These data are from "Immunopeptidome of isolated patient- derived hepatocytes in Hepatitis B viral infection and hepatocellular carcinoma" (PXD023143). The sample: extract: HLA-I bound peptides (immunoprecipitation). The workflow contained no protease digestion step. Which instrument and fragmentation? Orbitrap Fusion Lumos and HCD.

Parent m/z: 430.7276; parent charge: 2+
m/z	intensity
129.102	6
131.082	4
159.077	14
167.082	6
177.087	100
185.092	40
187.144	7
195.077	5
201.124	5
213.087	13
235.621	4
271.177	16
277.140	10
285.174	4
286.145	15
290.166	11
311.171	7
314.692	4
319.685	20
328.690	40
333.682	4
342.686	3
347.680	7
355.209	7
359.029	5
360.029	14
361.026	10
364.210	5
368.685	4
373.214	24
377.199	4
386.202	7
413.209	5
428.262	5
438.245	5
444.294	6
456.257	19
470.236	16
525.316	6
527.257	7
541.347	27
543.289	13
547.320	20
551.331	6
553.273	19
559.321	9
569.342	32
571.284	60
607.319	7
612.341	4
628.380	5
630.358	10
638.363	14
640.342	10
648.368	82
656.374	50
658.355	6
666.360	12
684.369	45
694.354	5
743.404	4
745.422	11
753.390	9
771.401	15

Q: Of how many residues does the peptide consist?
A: 8 residues.

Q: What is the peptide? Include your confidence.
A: DPTRTISA (prob. 99%)

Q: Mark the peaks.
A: 159.077 y2-H2O; 177.087 y2; 185.092 a2; 195.077 b2-H2O; 201.124 int. IS; 213.087 b2; 235.621 b4²⁺; 277.140 b5-H2O²⁺; 286.145 b5²⁺; 333.682 b6-H2O²⁺; 342.686 b6²⁺; 355.209 int. PTR; 364.210 y7-H2O²⁺; 373.214 y7²⁺; 377.199 b7-H2O²⁺; 386.202 b7²⁺; 456.257 int. PTRT; 470.236 b4; 543.289 a5; 547.320 y5; 553.273 b5-H2O; 569.342 int. PTRTI; 571.284 b5; 630.358 y6-H2O; 648.368 y6; 656.374 a6; 666.360 b6-H2O; 684.369 b6; 743.404 a7; 745.422 y7; 753.390 b7-H2O; 771.401 b7